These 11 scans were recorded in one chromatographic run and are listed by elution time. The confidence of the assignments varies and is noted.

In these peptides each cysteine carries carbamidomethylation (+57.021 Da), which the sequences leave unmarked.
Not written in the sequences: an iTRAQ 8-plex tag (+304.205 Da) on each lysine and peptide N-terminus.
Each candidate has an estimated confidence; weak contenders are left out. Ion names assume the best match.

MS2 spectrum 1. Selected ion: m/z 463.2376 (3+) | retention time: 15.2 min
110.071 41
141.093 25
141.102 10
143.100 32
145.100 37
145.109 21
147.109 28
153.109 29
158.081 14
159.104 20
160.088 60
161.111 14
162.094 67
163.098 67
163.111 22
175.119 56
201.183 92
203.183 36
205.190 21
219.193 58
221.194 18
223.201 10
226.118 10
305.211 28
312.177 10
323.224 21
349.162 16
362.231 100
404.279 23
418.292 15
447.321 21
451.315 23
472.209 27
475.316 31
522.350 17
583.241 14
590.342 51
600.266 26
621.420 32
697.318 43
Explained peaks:
175.119  y1
312.177  y2
472.209  y3
600.266  y4
697.318  y5
349.162  y5^2
362.231  b1
475.316  b2
590.342  b3
583.241  y4-NH3
447.321  a2
110.071  imm H
305.211  cleaved tag
Top candidate: GIDTPQCHR [0.99]
Modified residues: only the fixed ones
Elemental formula: C50[13C]7H94N19[15N]O18S
Matched intensity: 36%
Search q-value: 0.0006

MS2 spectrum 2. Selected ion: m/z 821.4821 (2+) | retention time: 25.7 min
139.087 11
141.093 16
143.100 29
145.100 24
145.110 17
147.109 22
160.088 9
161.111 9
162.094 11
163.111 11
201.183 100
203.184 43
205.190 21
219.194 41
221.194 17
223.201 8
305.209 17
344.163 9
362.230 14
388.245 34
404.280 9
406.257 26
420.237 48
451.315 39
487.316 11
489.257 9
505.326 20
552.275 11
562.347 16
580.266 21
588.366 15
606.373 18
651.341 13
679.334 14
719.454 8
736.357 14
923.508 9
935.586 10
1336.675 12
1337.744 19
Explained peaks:
451.315  y1
923.508  y5
406.257  b1
505.326  b2
606.373  b3
719.454  b4
562.347  y2-NH3
487.316  b2-H2O
588.366  b3-H2O
305.209  cleaved tag
Top candidate: TVTINTEQK [0.99]
Modified residues: only the fixed ones
Elemental formula: C57[13C]14H124N18[15N]2O23
Matched intensity: 22%
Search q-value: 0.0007

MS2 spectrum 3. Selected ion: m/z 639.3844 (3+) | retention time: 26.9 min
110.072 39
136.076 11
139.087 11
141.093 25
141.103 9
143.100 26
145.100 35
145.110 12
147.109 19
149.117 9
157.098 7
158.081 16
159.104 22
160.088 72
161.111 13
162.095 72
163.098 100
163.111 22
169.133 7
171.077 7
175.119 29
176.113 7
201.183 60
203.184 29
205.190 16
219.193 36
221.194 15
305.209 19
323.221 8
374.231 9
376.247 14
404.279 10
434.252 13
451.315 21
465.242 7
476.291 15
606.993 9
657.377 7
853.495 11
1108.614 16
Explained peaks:
175.119  y1
657.377  y7
853.495  y9
1108.614  y12
376.247  b1
Top candidate: AKPSAPVVSGPAAR [0.90]
Modified residues: only the fixed ones
Elemental formula: C71[13C]14H146N24[15N]2O23
Matched intensity: 9%
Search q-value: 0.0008

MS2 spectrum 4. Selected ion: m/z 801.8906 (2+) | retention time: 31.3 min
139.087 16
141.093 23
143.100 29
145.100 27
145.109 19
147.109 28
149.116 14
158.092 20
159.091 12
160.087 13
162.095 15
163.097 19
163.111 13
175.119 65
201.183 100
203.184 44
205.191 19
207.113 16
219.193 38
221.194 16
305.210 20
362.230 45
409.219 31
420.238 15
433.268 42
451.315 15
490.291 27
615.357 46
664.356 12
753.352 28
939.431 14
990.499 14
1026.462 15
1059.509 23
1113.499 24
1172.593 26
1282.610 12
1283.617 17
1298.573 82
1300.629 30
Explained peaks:
175.119  y1
409.219  y3
753.352  y7
939.431  y8
1026.462  y9
1113.499  y10
362.230  b1
490.291  b2
664.356  b4
158.092  y1-NH3
990.499  b7-H2O
159.091  imm W
305.210  cleaved tag
Top candidate: GQSSWGTGESFR [0.99]
Modified residues: only the fixed ones
Elemental formula: C62[13C]7H103N20[15N]O23
Matched intensity: 30%
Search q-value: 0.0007

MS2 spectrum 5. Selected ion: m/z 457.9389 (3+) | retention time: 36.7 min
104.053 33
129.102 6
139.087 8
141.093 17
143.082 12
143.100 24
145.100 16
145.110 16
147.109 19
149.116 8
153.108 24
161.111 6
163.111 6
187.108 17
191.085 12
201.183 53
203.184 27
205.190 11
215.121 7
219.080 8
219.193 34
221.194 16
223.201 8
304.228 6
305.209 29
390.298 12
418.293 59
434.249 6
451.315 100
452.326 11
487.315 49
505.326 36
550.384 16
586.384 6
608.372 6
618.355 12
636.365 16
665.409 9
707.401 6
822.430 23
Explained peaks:
451.315  y1
550.384  y2
665.409  y3
434.249  y5^2
418.293  b1
505.326  b2
636.365  b3
707.401  b4
822.430  b5
487.315  b2-H2O
618.355  b3-H2O
390.298  a1
608.372  a3
191.085  internal SM-CO
219.080  internal SM
104.053  imm M
305.209  cleaved tag
Top candidate: ISMADVK [0.99]
Modified residues: only the fixed ones
Elemental formula: C46[13C]14H106N14[15N]2O17S
Matched intensity: 55%
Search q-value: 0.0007

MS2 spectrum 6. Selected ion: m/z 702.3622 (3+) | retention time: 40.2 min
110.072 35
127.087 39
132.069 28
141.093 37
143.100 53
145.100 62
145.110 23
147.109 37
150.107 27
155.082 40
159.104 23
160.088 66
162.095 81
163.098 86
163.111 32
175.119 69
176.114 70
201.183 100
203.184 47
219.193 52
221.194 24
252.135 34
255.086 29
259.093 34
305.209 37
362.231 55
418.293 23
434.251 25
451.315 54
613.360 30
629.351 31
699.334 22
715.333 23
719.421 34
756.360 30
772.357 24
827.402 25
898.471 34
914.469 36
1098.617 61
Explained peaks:
175.119  y1
160.088  y3^2
699.334  y7
756.360  y8
827.402  y9
362.231  b1
613.360  b4
914.469  b7
305.209  cleaved tag
Top candidate: GPPGPM(ox)GPPGLAGPPGESGR [0.90]
Modified residues: oxidation on M6
Elemental formula: C84[13C]7H145N26[15N]O28S
Matched intensity: 22%
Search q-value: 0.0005

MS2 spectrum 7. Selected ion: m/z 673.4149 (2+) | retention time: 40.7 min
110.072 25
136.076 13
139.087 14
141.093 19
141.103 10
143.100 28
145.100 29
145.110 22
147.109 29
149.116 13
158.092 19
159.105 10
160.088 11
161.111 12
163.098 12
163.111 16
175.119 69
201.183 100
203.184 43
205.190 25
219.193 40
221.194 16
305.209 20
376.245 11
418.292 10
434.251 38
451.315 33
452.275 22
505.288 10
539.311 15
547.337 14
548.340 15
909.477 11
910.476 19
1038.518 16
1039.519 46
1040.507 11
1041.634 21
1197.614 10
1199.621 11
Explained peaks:
451.315  y1
452.275  b1
539.311  b2
Top candidate: FSVSGLK [0.90]
Modified residues: only the fixed ones
Elemental formula: C48[13C]14H104N14[15N]2O16
Matched intensity: 8%
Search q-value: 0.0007

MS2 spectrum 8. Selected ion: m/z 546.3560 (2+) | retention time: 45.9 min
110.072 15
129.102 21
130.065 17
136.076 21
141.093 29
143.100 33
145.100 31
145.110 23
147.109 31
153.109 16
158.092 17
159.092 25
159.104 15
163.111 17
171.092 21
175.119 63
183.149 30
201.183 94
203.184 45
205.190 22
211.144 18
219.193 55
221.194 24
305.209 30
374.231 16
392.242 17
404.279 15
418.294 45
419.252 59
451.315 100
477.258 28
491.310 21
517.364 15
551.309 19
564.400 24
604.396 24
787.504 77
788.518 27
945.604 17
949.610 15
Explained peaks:
175.119  y1
392.242  b1
491.310  b2
604.396  b3
158.092  y1-NH3
Top candidate: SVLLSLR [0.90]
Modified residues: only the fixed ones
Elemental formula: C42[13C]7H90N13[15N]O13
Matched intensity: 12%
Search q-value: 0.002

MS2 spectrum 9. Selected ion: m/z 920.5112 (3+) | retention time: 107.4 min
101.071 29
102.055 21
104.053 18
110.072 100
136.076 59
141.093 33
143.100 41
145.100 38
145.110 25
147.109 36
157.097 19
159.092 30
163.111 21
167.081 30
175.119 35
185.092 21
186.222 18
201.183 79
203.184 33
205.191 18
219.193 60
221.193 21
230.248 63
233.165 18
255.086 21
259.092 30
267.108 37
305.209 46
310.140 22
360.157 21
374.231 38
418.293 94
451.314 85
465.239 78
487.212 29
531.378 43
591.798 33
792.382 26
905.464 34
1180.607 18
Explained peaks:
175.119  y1
418.293  b1
531.378  b2
101.071  imm Q
102.055  imm E
110.072  imm H
136.076  imm Y
Top candidate: LLQYSDALEHLLTTGQGVVLER [0.55]; LLPQEKNVLSQYWTMGSR as its M+1 isotope [0.05]
The fragments do not clearly separate these candidates.

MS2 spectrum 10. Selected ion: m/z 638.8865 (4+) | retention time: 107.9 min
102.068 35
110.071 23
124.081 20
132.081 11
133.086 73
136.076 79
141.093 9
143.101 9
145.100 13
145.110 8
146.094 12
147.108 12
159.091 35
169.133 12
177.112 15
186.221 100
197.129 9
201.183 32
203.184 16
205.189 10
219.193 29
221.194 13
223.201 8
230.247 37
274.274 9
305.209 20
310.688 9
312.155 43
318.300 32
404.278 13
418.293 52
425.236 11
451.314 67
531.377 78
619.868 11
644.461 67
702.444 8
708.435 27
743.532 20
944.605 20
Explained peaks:
451.314  y1
708.435  y3
418.293  b1
531.377  b2
644.461  b3
743.532  b4
944.605  b6
310.688  y2-NH3^2
169.133  internal PV-CO
197.129  internal PV
312.155  internal PVD
425.236  internal PVDI
136.076  imm Y
159.091  imm W
305.209  cleaved tag
Top candidate: LLIVSNPVDILTYVAWK [0.85]
Modified residues: only the fixed ones
Elemental formula: C108[13C]14H198N26[15N]2O30
Matched intensity: 50%

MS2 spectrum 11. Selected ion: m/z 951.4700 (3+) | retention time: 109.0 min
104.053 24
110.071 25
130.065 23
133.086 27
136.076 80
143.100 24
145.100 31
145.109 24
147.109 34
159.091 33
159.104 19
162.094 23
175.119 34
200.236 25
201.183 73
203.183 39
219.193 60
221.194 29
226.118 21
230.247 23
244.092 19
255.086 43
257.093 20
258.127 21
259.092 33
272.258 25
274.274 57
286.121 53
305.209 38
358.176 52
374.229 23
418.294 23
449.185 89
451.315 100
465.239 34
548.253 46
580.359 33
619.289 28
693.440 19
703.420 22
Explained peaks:
451.315  y1
703.420  b4
104.053  imm M
159.091  imm W
Top candidate: ADLVFMVDGSWSIGDENFNK [0.60]; AMLPGEWENACNEMQRMLIVR [0.10]
The fragments do not clearly separate these candidates.

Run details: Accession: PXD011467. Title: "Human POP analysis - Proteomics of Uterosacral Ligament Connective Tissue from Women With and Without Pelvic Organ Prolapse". The sample originates from Homo sapiens. Sample details: material: uterosacral ligament connective tissue. Proteins were cut into peptides with trypsin. Run on Q Exactive.